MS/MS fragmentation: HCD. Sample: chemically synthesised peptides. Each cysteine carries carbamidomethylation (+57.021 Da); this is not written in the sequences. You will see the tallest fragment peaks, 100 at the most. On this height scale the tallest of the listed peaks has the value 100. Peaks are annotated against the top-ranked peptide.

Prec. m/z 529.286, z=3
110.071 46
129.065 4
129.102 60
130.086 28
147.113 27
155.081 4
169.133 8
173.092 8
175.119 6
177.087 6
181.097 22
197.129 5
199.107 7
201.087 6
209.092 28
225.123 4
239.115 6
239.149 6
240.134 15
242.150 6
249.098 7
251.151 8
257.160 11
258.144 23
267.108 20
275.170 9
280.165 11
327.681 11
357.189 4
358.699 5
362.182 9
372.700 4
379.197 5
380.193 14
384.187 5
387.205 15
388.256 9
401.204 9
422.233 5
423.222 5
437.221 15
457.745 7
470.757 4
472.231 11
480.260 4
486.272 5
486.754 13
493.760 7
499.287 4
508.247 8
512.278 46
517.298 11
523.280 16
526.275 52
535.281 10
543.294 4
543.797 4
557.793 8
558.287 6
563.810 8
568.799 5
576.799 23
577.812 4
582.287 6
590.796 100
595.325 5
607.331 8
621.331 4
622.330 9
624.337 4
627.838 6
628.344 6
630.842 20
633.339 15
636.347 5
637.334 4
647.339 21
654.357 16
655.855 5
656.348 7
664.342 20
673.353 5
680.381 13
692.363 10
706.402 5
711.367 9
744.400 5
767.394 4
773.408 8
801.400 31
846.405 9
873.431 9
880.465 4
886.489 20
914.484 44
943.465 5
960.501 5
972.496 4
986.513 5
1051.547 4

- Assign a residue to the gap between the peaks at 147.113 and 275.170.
  Spacing 128.057 -> glutamine (Q), residue mass 128.059.

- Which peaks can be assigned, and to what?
  y1 +K (147.113); y2 +Q (275.170); y3 +I (388.256); y4 +E (517.298); y5 +H (654.357); y5(2+) (327.681); y9(2+) (595.325); y10(2+) +A (630.842); y11(2+) +V (680.381); y12(3+) +P (486.272); b9(2+) (535.281); b11(2+) +EI (656.348); y1-H2O (129.102); y1-NH3 (130.086); y2-H2O (257.160); y2-NH3 (258.144); y4-H2O (499.287); y5-H2O (636.347); y5-NH3 (637.334); y7-H2O (886.489); y10-NH3(2+) (622.330); b2-H2O (209.092); b4-H2O (379.197); b5-H2O (508.247); b6-H2O (664.342); b7-H2O (801.400); b7-H2O(2+) (401.204); b8-H2O (914.484); b8-H2O(2+) (457.745); b9-H2O (1051.547); b9-H2O(2+) (526.275); b10-H2O(2+) (590.796); b11-H2O(2+) (647.339); b12-H2O(2+) (711.367); a2 (199.107); precursor-H2O(3+) (523.280); int(PV-CO) (169.133); int(AE-CO) (173.092); int(PV) (197.129); int(AE) (201.087); int(HE-CO) (239.115); int(IQ) (242.150); int(HE-H2O) (249.098); int(HL) (251.151); int(HE) (267.108); int(AER) (357.189); int(LHE-H2O) (362.182); int(LHE) (380.193); imm H (110.071)

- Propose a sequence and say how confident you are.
  EPVAERHLHEIQK - high